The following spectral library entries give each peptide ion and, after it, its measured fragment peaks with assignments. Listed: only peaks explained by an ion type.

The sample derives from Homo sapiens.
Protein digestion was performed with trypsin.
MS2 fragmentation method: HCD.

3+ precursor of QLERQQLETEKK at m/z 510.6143
101.07 193 a1
102.06 260 immonium E
129.10 999 y1-H2O
130.09 322 y1-NH3
147.11 406 y1
214.15 97 a2
225.12 181 b2-NH3
240.13 169 EK-H2O internal
258.14 75 EK internal
275.21 168 y2
328.18 105 b5²⁺
383.70 85 b6-NH3²⁺
504.26 144 b8-H2O²⁺
504.61 678 precursor-H2O³⁺
504.94 762 precursor-NH3³⁺
505.30 190 y4
527.29 131 b4
554.79 96 b9-H2O²⁺
580.33 102 y9²⁺
616.33 155 y5-H2O
619.31 185 b10-H2O²⁺
634.34 248 y5
636.33 85 y10-NH3²⁺
638.33 175 b5-NH3
644.85 326 y10²⁺
655.35 119 b5
683.35 131 b11-H2O²⁺
701.38 135 y11²⁺
747.43 89 y6
766.38 193 b6-NH3
Match confidence: secure

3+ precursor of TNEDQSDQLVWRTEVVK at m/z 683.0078
101.07 162 immonium Q
102.06 118 immonium E
129.10 537 y1-H2O
130.09 317 y1-NH3
147.11 631 y1
173.13 87 y3²⁺
188.10 117 a2
198.09 141 b2-H2O
199.07 313 b2-NH3
216.10 999 b2
226.08 97 NE-H2O internal
244.09 291 NE internal
246.18 335 y2
328.11 306 b3-NH3
345.14 131 b3
345.25 109 y3
442.16 85 b4-H2O
443.14 193 b4-NH3
459.26 147 y7²⁺
460.17 121 b4
508.80 137 y8²⁺
565.34 93 y9²⁺
629.37 344 y10²⁺
686.88 193 y11²⁺
730.40 746 y12²⁺
785.42 123 y13-H2O²⁺
785.92 348 y13-NH3²⁺
794.43 553 y13²⁺
851.94 583 y14²⁺
907.46 178 y15-H2O²⁺
916.46 709 y15²⁺
973.49 145 y16²⁺
1016.58 194 y8
Match confidence: secure

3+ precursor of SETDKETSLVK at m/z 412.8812
102.06 129 immonium E
129.10 999 y1-H2O
130.09 284 y1-NH3
147.11 393 y1
189.09 404 a2
217.08 203 b2
246.18 92 y2
460.25 71 y8²⁺
501.78 42 y9-H2O²⁺
502.27 74 y9-NH3²⁺
510.78 196 y9²⁺
547.34 69 y5
676.38 107 y6
804.48 52 y7
Match confidence: secure